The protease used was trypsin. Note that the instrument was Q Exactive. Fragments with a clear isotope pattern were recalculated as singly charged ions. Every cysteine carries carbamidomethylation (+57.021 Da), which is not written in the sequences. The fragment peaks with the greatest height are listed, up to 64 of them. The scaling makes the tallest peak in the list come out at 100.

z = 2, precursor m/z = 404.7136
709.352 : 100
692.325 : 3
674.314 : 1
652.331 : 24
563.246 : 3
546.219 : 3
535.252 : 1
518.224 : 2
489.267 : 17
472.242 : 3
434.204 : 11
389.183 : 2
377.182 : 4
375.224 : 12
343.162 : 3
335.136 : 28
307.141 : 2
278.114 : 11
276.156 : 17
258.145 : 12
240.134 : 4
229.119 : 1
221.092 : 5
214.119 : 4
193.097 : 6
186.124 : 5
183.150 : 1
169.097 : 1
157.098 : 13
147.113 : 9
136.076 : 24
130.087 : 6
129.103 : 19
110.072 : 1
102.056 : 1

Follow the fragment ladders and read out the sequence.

The 2+ precursor at m/z 404.7136 corresponds to a neutral mass of 807.413 Da.

y ions in order from the C-terminus, measured from water plus a proton (19.018):
y1 147.113: +128.095 = K
y2 276.156: +129.043 = E
y3 375.224: +99.068 = V
y4 489.267: +114.043 = N
y5 652.331: +163.064 = Y
y6 709.352: +57.021 = G
Remaining mass between the last y ion and MH+: 99.07 = V

In the b series, reading runs from the N-terminus and begins at a proton (1.007):
b? 157.098: +156.091 = possibly R, or G + V
b? 434.204: +277.106 = possibly N + Y
What remains between the final b ion and the whole peptide (MH+, less water)? 356.21 = a stretch of undetermined residues

We match the spectrum to VGYNVEK, calculated mass 807.413 Da.

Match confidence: high, 99%
Peak identities: Imm-E (102.056); a2 (129.103); y1-NH3 (130.087); Imm-Y (136.076); y1 (147.113); b2 (157.098); internal NV-CO (186.124); internal GY-CO (193.097); internal NV (214.119); internal GY (221.092); internal VE (229.119); y2-H2O (258.145); y2 (276.156); internal YN (278.114); internal GYN (335.136); internal NVE (343.162); y3 (375.224); internal YNV (377.182); b4 (434.204); y4-NH3 (472.242); y4 (489.267); y5 (652.331); y6-NH3 (692.325); y6 (709.352)